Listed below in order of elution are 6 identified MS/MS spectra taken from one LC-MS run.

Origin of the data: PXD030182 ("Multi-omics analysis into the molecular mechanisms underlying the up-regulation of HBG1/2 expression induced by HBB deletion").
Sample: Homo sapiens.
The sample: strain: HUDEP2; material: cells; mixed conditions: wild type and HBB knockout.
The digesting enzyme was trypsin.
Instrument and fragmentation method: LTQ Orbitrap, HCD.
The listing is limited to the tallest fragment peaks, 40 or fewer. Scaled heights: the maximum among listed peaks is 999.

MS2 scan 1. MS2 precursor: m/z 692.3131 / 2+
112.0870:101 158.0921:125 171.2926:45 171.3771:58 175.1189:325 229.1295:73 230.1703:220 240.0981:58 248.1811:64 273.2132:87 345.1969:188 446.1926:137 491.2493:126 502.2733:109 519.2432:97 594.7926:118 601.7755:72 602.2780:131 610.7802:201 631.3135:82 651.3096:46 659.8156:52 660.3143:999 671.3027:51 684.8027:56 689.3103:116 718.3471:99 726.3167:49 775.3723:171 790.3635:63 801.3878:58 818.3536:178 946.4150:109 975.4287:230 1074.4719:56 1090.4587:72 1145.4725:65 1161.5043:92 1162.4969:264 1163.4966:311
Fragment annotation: 175.1189 y1 +R, 502.2733 y4 +QQA, 631.3135 y5 +E, 718.3471 y6 +S, 345.1969 b1 +[+229.1629]-D, 519.2432 b2 +C[+71.0371], 158.0921 y1-NH3, 229.1295 y2-NH3, 801.3878 y7-CH4SO, 975.4287 y8-CH4SO, 602.2780 b3-CH4SO, 689.3103 b4-CH4SO, 818.3536 b5-CH4SO, 946.4150 b6-CH4SO, 1074.4719 b7-CH4SO, 491.2493 a2, 660.3143 parent-CH4SO^2, 112.0870 imm(R-NH3), 230.1703 whole tag
Possible peptides: {"[+229.1629]-DC[+71.0371]M[+15.9949]SEQQAR": "strong, 90%"}
Neutral mass: 1382.612 Da

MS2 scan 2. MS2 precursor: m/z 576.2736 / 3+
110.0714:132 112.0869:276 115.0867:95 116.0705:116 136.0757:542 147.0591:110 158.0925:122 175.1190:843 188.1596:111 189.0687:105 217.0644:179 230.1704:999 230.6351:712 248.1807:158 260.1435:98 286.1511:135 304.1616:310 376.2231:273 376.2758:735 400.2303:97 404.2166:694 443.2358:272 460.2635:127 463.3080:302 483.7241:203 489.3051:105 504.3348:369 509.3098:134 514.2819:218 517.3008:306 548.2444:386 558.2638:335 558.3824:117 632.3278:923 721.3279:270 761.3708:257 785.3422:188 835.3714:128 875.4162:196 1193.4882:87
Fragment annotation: 175.1190 y1 +R, 304.1616 y2 +E, 460.2635 y3 +R, 230.6351 y3^2, 483.7241 y7^2, 548.2444 y8^2 +E, 404.2166 b1 +[+229.1629]-C[+71.0371], 517.3008 b2 +L, 632.3278 b3 +D, 761.3708 b4 +E, 875.4162 b5 +N, 158.0925 y1-NH3, 286.1511 y2-H2O, 443.2358 y3-NH3, 558.2638 y4-NH3, 721.3279 y5-NH3, 835.3714 y6-NH3, 1193.4882 y9-NH3, 376.2231 a1, 489.3051 a2, 112.0869 imm(R-NH3), 136.0757 imm(Y), 230.1704 whole tag
Possible peptides: {"[+229.1629]-C[+71.0371]LDENNYDRER": "strong, 90%"}
Neutral mass: 1725.799 Da

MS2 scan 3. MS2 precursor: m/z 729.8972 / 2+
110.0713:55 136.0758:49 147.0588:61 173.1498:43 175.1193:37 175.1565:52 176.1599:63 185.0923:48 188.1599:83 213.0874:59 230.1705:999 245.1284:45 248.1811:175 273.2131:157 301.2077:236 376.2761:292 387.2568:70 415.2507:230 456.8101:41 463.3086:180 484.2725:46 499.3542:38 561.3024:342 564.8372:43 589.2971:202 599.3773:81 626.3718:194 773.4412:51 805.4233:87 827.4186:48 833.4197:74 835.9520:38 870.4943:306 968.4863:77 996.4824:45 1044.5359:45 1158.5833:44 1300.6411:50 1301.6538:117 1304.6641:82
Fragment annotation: 376.2761 y1 +K[+229.1629], 463.3086 y2 +S, 626.3718 y3 +Y, 773.4412 y4 +F, 870.4943 y5 +P, 1044.5359 y6 +C[+71.0371], 1158.5833 y7 +N, 301.2077 b1 +[+229.1629]-A, 415.2507 b2 +N, 589.2971 b3 +C[+71.0371], 833.4197 b5 +PF, 996.4824 b6 +Y, 273.2131 a1, 387.2568 a2, 561.3024 a3, 805.4233 a5, 968.4863 a6, 245.1284 internal PF, 136.0758 imm(Y), 230.1705 whole tag
Possible peptides: {"[+229.1629]-ANC[+71.0371]PFYSK[+229.1629]": "strong, 90%"}
Neutral mass: 1457.780 Da

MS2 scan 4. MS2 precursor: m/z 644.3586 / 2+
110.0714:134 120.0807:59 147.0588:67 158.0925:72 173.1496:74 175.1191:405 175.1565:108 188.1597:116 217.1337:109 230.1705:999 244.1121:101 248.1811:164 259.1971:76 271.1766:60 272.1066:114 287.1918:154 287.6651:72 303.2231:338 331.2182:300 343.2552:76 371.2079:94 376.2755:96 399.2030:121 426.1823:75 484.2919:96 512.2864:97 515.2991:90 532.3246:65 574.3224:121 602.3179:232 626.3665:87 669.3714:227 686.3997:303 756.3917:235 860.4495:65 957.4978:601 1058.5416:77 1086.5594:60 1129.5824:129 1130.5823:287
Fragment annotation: 175.1191 y1 +R, 532.3246 y4 +PFL, 686.3997 y6 +PG, 860.4495 y7 +C[+71.0371], 957.4978 y8 +P, 331.2182 b1 +[+229.1629]-T, 602.3179 b3 +PC[+71.0371], 756.3917 b5 +PG, 158.0925 y1-NH3, 271.1766 y2-NH3, 515.2991 y4-NH3, 669.3714 y6-NH3, 303.2231 a1, 574.3224 a3, 244.1121 internal PC[+71.0371]-CO, 272.1066 internal PC[+71.0371], 399.2030 internal PGPF, 426.1823 internal PC[+71.0371]PG, 512.2864 internal PGPFL, 120.0807 imm(F), 230.1705 whole tag
Possible peptides: {"[+229.1629]-TPC[+71.0371]PGPFLR": "strong, 90%"}
Neutral mass: 1286.703 Da

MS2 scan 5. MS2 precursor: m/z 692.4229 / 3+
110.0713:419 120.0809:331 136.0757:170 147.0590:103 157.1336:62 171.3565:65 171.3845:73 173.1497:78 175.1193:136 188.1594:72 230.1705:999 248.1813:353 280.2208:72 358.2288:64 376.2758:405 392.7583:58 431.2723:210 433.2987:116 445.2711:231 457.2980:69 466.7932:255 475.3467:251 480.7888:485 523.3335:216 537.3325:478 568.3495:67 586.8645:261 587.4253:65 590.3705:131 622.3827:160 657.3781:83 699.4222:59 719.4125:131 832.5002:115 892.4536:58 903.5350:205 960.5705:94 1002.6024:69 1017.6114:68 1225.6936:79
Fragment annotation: 376.2758 y1 +K[+229.1629], 475.3467 y2 +V, 590.3705 y3 +D, 719.4125 y4 +E, 832.5002 y5 +L, 903.5350 y6 +A, 1002.6024 y7 +V, 587.4253 b1 +[+229.1629]-K[+229.1629], 445.2711 b3^2 +QC[+71.0371], 960.5705 b4 +A, 480.7888 b4^2, 537.3325 b5^2 +L, 586.8645 b6^2 +V, 622.3827 b7^2 +A, 230.1705 whole tag
Possible peptides: {"[+229.1629]-K[+229.1629]QC[+71.0371]ALVALEDVK[+229.1629]": "strong, 90%"}
Neutral mass: 2074.247 Da

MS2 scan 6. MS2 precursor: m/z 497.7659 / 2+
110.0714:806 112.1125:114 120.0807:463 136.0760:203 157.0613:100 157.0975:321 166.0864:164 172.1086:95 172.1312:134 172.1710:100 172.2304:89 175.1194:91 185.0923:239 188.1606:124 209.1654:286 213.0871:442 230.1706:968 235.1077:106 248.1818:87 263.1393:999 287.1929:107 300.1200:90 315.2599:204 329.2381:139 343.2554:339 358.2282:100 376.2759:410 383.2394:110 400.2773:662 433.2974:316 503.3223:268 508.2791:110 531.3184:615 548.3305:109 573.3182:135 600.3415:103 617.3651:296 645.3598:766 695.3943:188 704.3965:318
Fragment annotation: 166.0864 y1 +F, 263.1393 y2 +P, 343.2554 b1 +[+229.1629]-L, 400.2773 b2 +G, 531.3184 b3 +M, 645.3598 b4 +N, 315.2599 a1, 503.3223 a3, 617.3651 a4, 120.0807 imm(F), 230.1706 whole tag
Possible peptides: {"[+229.1629]-LGMNSPF": "strong, 95%"}
Calculated mass: 993.5156 Da | Cleavages seen: 6 of 6 | Neutral mass: 993.517 Da